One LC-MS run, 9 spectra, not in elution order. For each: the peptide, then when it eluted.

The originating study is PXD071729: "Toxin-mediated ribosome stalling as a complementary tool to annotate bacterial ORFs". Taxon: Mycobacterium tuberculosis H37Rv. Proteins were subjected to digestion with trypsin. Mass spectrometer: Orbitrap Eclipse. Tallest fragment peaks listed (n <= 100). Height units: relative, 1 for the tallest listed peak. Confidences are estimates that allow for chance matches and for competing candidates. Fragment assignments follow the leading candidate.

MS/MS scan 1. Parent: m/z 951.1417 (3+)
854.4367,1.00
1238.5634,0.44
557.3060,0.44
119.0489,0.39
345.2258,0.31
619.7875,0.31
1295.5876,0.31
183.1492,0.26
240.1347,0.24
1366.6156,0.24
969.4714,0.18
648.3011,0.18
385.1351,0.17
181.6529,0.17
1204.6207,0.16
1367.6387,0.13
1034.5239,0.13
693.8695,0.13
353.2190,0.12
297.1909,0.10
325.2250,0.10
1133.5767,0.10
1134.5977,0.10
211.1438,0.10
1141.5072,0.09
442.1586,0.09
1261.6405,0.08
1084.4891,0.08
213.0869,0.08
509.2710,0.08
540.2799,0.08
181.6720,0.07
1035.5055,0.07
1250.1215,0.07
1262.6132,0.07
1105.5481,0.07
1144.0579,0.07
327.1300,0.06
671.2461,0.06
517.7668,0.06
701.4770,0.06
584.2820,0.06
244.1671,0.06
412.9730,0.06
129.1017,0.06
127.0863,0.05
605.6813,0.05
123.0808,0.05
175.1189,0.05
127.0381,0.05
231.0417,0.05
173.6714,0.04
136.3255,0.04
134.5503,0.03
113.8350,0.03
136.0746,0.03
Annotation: {"y1": 175.1189, "y3": 345.2258, "y5": 557.3060, "y8": 854.4367, "y9": 969.4714, "y10": 1084.4891, "y11": 1141.5072, "y12": 1238.5634, "y12++": 619.7875, "y13": 1295.5876, "y13++": 648.3011, "y14": 1366.6156, "y23++": 1144.0579, "y25++": 1250.1215, "b3": 240.1347, "b4": 353.2190, "b14++": 693.8695, "y5-NH3": 540.2799, "a4": 325.2250, "int. PI-CO": 183.1492, "int. PI": 211.1438, "int. PD": 213.0869, "int. PAK": 297.1909, "int. GPGD": 327.1300, "int. PGDD": 385.1351, "int. PDPAK": 509.2710}
Candidate: AAPIPDPAKPDELAVAGPGDDPAEPDGIR - almost certain, 99%
RT (min): 84.6

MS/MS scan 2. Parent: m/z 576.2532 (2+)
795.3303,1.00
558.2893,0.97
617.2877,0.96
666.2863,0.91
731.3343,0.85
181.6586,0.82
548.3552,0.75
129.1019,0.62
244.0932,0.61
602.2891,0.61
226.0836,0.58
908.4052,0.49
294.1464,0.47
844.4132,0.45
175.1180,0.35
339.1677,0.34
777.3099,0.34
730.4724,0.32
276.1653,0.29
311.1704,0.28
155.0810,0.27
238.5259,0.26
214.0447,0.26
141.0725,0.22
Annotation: {"y1": 175.1180, "y2": 276.1653, "y5": 666.2863, "y6": 795.3303, "y7": 908.4052, "b2": 244.0932, "y5-CH4SO": 602.2891, "y6-CH4SO": 731.3343, "y6-H2O": 777.3099, "y7-CH4SO": 844.4132, "b2-H2O": 226.0836, "b3-H2O": 339.1677}
Candidate: ENLEEM[Oxidation]NTR - almost certain, 99%
RT (min): 26.1

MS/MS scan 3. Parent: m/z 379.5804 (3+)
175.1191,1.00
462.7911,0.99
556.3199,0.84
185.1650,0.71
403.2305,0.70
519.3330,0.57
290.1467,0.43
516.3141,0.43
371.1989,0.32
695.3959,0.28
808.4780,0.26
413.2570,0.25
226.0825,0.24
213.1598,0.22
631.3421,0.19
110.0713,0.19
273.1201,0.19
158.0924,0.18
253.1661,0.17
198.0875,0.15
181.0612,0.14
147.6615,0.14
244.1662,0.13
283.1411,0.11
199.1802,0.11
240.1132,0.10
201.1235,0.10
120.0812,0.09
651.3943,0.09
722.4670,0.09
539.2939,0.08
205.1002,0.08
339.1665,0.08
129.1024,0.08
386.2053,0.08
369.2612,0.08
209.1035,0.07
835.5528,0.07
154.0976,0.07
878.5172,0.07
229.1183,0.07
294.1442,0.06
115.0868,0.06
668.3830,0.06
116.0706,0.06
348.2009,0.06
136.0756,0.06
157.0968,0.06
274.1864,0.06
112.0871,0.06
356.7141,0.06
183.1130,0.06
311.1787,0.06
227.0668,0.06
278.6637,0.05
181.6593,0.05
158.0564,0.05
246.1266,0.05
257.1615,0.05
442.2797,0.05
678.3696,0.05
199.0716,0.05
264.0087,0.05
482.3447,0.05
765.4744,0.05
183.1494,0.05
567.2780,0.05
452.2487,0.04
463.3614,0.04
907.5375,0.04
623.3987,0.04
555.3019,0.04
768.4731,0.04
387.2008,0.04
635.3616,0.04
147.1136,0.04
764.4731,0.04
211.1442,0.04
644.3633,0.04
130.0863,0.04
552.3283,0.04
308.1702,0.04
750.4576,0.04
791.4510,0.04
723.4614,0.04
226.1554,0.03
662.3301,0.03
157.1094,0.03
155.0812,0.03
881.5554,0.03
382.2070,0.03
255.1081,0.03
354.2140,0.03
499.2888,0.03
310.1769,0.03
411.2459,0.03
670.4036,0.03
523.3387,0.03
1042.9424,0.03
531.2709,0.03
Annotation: {"y1": 175.1191, "y2": 274.1864, "y5": 556.3199, "y5++": 278.6637, "y6++": 356.7141, "y7++": 413.2570, "y8++": 462.7911, "y9++": 519.3330, "b2": 213.1598, "y1-H2O": 157.1094, "y1-NH3": 158.0924, "y2-NH3": 257.1615, "y5-NH3": 539.2939, "y6-NH3": 695.3959, "y6-NH3++": 348.2009, "y7-NH3": 808.4780, "a2": 185.1650, "int. PG": 155.0812, "int. PGQ": 283.1411, "int. VIR": 369.2612, "int. PGQV": 382.2070, "int. LVIR": 482.3447, "imm(R-NH3)": 112.0871}
Candidate: VLVIRPGQVR - almost certain, 99%
RT (min): 55.2

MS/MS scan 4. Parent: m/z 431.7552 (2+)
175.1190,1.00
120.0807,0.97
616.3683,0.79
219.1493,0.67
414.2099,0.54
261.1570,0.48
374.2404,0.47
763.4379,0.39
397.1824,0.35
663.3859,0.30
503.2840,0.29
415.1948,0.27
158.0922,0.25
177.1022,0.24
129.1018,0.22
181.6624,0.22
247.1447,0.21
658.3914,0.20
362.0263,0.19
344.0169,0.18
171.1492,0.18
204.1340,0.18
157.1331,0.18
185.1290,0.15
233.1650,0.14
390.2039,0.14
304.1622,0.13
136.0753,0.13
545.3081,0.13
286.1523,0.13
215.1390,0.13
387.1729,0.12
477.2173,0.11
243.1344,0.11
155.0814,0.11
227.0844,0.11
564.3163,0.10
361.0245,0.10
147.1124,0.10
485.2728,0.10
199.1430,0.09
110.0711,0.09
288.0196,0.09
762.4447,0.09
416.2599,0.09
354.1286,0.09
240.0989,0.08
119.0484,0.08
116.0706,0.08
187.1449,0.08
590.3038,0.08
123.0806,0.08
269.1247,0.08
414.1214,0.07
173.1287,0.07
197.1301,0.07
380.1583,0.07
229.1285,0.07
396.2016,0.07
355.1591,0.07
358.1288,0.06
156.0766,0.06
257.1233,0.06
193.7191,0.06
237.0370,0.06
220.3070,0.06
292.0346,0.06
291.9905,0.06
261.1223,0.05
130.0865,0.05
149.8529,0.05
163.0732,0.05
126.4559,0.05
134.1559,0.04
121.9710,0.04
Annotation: {"y1": 147.1124, "y2": 204.1340, "y3": 261.1570, "y4": 374.2404, "y5": 503.2840, "y6": 616.3683, "y7": 763.4379, "b2": 247.1447, "y1-H2O": 129.1018, "y1-NH3": 130.0865, "y5-H2O": 485.2728, "a2": 219.1493, "int. FLE": 390.2039, "imm(F)": 120.0807}
Candidate: VFLELGGK - almost certain, 99%
RT (min): 74.5

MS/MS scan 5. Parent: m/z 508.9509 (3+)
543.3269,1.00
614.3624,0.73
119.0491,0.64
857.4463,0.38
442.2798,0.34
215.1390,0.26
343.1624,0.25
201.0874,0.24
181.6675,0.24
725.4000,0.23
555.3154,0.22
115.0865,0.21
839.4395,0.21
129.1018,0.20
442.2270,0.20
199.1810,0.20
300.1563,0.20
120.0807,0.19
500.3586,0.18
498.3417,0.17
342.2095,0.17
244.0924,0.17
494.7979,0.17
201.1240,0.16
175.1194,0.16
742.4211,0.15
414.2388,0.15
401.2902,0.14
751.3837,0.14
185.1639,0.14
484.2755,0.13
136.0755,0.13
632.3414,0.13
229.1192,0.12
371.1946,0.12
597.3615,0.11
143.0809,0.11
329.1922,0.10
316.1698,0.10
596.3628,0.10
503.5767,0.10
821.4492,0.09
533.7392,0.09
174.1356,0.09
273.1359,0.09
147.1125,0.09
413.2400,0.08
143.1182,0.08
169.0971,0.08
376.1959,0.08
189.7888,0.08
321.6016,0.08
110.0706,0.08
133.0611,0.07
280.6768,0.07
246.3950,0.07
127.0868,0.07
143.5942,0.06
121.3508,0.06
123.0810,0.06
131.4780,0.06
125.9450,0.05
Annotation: {"y2": 215.1390, "y4": 442.2798, "y5": 543.3269, "y6": 614.3624, "y7": 742.4211, "y8": 857.4463, "b2": 143.0809, "b4": 343.1624, "b5": 442.2270, "b6": 555.3154, "y6-H2O": 596.3628, "y7-NH3": 725.4000, "y8-H2O": 839.4395, "a2": 115.0865, "int. AE": 201.0874, "int. EV-CO": 201.1240, "int. EV": 229.1192, "int. DQ": 244.0924, "int. AEV": 300.1563, "int. TAR": 329.1922, "int. AAEV": 371.1946, "int. AEVL": 413.2400}
Candidate: AAAEVLIDQATARPV - almost certain, 99%
RT (min): 82.9

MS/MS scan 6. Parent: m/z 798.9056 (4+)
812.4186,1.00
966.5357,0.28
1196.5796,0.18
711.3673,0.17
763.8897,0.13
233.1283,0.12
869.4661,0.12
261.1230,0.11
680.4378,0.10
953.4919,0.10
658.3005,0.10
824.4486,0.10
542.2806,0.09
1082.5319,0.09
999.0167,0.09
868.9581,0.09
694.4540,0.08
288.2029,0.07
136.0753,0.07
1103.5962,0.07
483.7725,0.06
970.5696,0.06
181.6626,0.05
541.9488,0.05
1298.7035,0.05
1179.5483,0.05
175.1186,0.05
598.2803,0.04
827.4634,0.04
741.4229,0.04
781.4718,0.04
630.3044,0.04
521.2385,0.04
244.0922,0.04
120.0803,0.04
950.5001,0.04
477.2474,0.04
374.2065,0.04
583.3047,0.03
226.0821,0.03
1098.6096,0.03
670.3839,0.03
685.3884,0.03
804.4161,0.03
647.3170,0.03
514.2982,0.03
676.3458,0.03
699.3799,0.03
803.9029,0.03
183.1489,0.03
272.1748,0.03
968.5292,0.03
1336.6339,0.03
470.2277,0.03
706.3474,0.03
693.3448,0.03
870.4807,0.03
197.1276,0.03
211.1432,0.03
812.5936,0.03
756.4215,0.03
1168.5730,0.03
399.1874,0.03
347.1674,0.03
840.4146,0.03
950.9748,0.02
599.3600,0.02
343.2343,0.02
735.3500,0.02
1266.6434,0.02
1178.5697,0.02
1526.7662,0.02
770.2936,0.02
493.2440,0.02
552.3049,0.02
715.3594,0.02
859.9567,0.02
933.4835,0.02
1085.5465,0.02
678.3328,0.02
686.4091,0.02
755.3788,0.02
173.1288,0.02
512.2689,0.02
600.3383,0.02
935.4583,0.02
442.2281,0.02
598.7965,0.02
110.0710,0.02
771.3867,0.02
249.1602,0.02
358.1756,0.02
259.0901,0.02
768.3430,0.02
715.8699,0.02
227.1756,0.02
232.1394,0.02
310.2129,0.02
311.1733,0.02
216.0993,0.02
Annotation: {"y1": 175.1186, "y2": 288.2029, "y4": 514.2982, "y6": 699.3799, "y9": 966.5357, "y9++": 483.7725, "y10": 1103.5962, "y10++": 552.3049, "y11": 1266.6434, "y12++": 715.3594, "y12+++": 477.2474, "y13": 1526.7662, "y13++": 763.8897, "y14++": 812.4186, "y14+++": 541.9488, "y15++": 868.9581, "y16++": 950.5001, "y17++": 999.0167, "b2": 211.1432, "b3": 310.2129, "b5": 512.2689, "b6": 583.3047, "b7": 711.3673, "b8": 824.4486, "b9": 953.4919, "b10": 1082.5319, "b11": 1196.5796, "y13-NH3++": 755.3788, "y14-NH3++": 803.9029, "y15-H2O++": 859.9567, "b11-H2O": 1178.5697, "b11-NH3": 1179.5483, "a2": 183.1489, "int. PV": 197.1276, "int. EN-CO": 216.0993, "int. EN-H2O": 226.0821, "int. PY-CO": 233.1283, "int. EN": 244.0922, "int. EE": 259.0901, "int. PY": 261.1230, "int. PPY": 358.1756, "int. PYL": 374.2065, "int. PVSD": 399.1874, "int. AQLE": 442.2281, "int. PVSDA": 470.2277, "int. PPYY": 521.2385, "int. PVSDAQ": 598.2803, "int. PPYYH": 658.3005, "imm(H)": 110.0710, "imm(Y)": 136.0753, "y14+++ isotope": 542.2806, "y15++ isotope": 869.4661}
Candidate: IPVSDAQLEENPYLPPYYHPGLNAPEIR - almost certain, 98%
RT (min): 97.8

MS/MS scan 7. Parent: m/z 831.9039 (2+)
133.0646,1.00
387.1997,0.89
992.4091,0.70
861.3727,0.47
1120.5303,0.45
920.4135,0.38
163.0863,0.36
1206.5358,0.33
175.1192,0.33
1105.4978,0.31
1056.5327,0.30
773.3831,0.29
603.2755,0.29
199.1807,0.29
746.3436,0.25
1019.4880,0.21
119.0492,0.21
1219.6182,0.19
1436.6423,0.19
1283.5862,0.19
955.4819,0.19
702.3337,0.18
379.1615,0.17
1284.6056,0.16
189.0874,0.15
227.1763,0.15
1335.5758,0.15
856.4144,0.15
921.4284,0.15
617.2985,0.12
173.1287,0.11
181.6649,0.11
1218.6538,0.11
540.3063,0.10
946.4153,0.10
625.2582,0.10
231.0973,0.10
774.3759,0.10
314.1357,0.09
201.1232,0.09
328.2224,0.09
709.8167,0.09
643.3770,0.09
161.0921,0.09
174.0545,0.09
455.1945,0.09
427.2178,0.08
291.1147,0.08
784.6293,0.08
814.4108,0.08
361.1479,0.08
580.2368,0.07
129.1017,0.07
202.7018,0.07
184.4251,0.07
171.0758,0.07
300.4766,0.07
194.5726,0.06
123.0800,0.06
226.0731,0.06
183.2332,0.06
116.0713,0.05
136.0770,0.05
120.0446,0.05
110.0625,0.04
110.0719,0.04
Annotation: {"y1": 175.1192, "y5": 617.2985, "y6": 746.3436, "y7": 861.3727, "y8": 992.4091, "y9": 1105.4978, "y10": 1206.5358, "y11": 1335.5758, "y12": 1436.6423, "b2": 227.1763, "b3": 328.2224, "y12-H2O++": 709.8167, "b5-H2O": 540.3063, "b11-H2O": 1284.6056, "a2": 199.1807}
Candidate: LLTETLMDEQQGER - almost certain, 99%
RT (min): 73.1

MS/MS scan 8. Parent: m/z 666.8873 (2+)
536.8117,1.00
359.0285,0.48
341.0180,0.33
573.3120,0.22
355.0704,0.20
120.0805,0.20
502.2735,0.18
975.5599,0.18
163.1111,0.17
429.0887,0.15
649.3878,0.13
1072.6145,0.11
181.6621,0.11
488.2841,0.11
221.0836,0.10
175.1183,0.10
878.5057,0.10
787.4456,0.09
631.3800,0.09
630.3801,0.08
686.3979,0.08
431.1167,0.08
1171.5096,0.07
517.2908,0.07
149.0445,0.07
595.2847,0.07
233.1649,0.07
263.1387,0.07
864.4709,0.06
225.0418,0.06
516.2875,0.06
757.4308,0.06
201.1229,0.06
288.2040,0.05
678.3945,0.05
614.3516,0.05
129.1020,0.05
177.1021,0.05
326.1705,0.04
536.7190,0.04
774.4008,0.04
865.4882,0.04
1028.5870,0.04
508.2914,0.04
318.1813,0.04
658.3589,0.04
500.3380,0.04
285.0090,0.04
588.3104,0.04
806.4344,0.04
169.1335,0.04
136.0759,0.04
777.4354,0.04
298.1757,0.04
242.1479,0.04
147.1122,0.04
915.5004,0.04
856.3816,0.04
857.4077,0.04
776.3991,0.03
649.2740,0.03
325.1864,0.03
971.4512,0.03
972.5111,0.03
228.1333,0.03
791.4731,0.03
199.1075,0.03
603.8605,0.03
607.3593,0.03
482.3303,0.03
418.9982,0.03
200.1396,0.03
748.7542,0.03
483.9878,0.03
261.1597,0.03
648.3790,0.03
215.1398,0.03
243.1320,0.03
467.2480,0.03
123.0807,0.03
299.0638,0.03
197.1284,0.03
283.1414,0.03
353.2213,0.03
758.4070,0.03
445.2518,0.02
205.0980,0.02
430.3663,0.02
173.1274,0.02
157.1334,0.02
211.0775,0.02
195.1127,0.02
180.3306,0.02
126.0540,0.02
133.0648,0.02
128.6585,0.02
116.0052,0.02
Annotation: {"y1": 175.1183, "y4": 508.2914, "y5": 607.3593, "y6": 678.3945, "y7": 791.4731, "y8": 878.5057, "y9": 975.5599, "y9++": 488.2841, "y10": 1072.6145, "y10++": 536.8117, "b2": 261.1597, "a2": 233.1649, "int. PSL": 298.1757, "imm(F)": 120.0805}
Candidate: LFPPSLAVVFSR - almost certain, 99%
RT (min): 108.5

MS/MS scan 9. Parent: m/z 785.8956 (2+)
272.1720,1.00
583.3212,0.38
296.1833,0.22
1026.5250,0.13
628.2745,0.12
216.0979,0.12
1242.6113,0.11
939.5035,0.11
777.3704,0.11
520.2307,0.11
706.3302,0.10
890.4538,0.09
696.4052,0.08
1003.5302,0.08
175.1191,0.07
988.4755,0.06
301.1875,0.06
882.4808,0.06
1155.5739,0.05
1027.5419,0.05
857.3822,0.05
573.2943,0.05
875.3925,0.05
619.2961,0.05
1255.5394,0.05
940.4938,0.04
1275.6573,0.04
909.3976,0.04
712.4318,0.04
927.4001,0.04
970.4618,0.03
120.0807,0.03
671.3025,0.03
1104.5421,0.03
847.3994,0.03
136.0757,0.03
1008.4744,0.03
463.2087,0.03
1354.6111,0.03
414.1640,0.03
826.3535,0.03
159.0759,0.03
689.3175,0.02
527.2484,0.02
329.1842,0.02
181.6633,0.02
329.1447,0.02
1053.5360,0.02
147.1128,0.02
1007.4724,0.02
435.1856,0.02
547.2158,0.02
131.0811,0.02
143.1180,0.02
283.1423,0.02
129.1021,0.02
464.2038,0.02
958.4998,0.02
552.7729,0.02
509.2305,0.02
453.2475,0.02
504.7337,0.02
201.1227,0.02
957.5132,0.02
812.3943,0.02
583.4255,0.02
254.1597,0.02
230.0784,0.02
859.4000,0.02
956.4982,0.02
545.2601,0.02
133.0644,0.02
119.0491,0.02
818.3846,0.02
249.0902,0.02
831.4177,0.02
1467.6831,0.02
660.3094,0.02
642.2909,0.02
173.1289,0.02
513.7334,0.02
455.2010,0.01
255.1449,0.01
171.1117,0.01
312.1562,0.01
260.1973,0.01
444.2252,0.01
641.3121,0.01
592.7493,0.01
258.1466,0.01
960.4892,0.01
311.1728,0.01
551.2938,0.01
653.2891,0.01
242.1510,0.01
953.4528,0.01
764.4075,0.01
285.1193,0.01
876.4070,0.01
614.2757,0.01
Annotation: {"y1": 175.1191, "y2": 272.1720, "y5": 583.3212, "y6": 696.4052, "y7": 882.4808, "y8": 939.5035, "y9": 1026.5250, "y10": 1155.5739, "y11": 1242.6113, "b2": 159.0759, "b3": 216.0979, "b4": 329.1842, "b6": 545.2601, "b8": 689.3175, "b9": 875.3925, "b10": 988.4755, "y2-H2O": 254.1597, "y2-NH3": 255.1449, "b4-H2O": 311.1728, "b6-H2O": 527.2484, "b7-H2O": 614.2757, "b8-H2O": 671.3025, "b9-H2O": 857.3822, "b10-H2O": 970.4618, "a2": 131.0811, "a4": 301.1875, "a9": 847.3994, "int. LS-CO": 173.1289, "int. LS": 201.1227, "int. GLS": 258.1466, "int. PVD": 312.1562, "int. SGWI": 444.2252}
Candidate: SAGLSESGWIPVDPR - almost certain, 99%
Likely also present: AVAHATDC[Carbamidomethyl]TVNDVILASVGGAC[Carbamidomethyl]R, 3+, precursor 786.38. Ions: b2 171.1117, b3 242.1510, y4 463.2087, y5 520.2307, b6 551.2938, y6 619.2961, y7 706.3302, y8 777.3704, b8 826.3535, y9 890.4538, b9 927.4001, y10 1003.5302, b12 1255.5394, b13 1354.6111, b14 1467.6831
RT (min): 89.3